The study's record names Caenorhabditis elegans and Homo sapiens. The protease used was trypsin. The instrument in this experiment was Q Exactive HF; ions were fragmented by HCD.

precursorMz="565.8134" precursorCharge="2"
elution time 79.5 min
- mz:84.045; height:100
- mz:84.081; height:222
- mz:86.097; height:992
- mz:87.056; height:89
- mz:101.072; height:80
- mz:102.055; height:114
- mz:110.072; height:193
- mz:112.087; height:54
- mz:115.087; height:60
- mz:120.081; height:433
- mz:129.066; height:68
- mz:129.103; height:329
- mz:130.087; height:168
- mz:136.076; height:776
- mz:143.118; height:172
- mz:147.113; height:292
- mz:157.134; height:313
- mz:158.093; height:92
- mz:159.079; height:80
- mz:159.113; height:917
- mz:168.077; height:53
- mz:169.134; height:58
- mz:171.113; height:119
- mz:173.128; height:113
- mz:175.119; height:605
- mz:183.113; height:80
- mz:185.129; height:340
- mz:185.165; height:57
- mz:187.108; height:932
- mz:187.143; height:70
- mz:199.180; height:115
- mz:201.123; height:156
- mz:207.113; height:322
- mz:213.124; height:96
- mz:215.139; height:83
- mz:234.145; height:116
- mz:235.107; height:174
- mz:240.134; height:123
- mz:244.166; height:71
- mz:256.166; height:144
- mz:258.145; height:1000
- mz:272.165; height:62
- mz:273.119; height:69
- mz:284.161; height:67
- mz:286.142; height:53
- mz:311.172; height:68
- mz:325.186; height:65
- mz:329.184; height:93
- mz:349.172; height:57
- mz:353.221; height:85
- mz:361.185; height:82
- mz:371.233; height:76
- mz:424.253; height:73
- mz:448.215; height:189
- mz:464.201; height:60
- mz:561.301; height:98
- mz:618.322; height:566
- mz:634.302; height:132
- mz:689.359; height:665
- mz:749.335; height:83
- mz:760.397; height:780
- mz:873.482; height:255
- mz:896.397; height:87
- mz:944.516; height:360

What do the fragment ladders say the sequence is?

The uncharged mass of the precursor at m/z 565.8134 (2+) is 1129.612 Da.

y series from the C-terminal end, starting value H2O + H+ (19.018):
y1 175.119: +156.101 = R
y ion 361.185: +186.066 = a mass that would fit W, or A + D, or E + G
y ion 448.215: +87.030 = S
y ion 561.301: +113.086 = L/I
y ion 618.322: +57.021 = G
y ion 689.359: +71.037 = A
y ion 760.397: +71.038 = A
y ion 873.482: +113.085 = L/I
y ion 944.516: +71.034 = A
Remainder from the last y ion to MH+: 186.10 = a mass that would fit S + V

With a proton (1.007) as the starting point, the b ladder from the N-terminus reads:
b2 187.108: +186.101 = a mass that would fit S + V
b3 258.145: +71.037 = A
b4 371.233: +113.088 = L/I

Putting the steps together: <186.101>ALAAGLS<186.066>R. This is not a full sequence. Each L may be isoleucine.

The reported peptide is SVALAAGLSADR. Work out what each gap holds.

- SV: calculated 186.100, observed 186.101
- AD: calculated 186.064, observed 186.066
Peptide mass: 1129.609 Da (calculated).

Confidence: 99%
Fragment ions: 86.10 (Imm-L/I) | 101.07 (int. AG-CO) | 112.09 (Imm-R-NH3) | 129.07 (int. AG) | 143.12 (int. VA-CO) | 157.13 (int. AL-CO) | 158.09 (y1-NH3+) | 159.11 (a2+) | 171.11 (int. VA) | 173.13 (int. LS-CO) | 175.12 (y1+) | 183.11 (int. LS-H2O) | 185.13 (int. AL) | 187.11 (b2+) | 201.12 (int. LS) | 240.13 (b3-H2O+) | 256.17 (int. ALA) | 258.15 (b3+) | 273.12 (y2-NH3+) | 329.18 (int. AGLS) | 353.22 (b4-H2O+) | 361.19 (y3+) | 371.23 (b4+) | 424.25 (b5-H2O+) | 448.22 (y4+) | 561.30 (y5+) | 618.32 (y6+) | 689.36 (y7+) | 760.40 (y8+) | 873.48 (y9+) | 944.52 (y10+)